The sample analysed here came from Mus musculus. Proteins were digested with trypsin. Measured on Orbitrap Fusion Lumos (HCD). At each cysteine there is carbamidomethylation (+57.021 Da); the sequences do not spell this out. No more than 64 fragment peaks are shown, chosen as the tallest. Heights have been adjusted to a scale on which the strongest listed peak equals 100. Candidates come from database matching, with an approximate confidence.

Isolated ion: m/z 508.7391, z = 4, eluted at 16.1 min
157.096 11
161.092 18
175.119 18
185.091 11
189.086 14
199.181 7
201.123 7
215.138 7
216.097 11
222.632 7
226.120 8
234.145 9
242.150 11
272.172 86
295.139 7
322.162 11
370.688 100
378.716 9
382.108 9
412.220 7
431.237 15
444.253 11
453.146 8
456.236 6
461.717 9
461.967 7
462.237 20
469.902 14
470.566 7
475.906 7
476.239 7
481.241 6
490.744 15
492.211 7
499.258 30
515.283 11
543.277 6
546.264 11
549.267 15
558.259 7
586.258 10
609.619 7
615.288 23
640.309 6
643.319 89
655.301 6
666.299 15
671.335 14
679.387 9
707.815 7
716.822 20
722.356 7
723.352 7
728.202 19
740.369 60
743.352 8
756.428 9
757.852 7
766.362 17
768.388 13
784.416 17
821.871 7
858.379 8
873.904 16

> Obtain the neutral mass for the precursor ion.
The value is 2030.927 Da, the product of (m/z − 1.00728) and 4.

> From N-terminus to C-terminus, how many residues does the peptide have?
19 residues.

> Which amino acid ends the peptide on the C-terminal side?
K = lysine.

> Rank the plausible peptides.
STPSQVTSEEKDGHSPMSK
Reliability: near certain

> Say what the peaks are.
234.145 (y2) | 462.237 (y4) | 549.267 (y5) | 743.352 (y7) | 858.379 (y8) | 558.259 (y10++) | 666.299 (y12++) | 716.822 (y13++) | 766.362 (y14++) | 873.904 (y16++) | 615.288 (y17+++) | 461.717 (y17++++) | 189.086 (b2) | 707.815 (y13-H2O++) | 757.852 (y14-NH3++) | 821.871 (y15-NH3++) | 161.092 (a2) | 412.220 (int PSQV) | 461.967 (y17++++ isotope)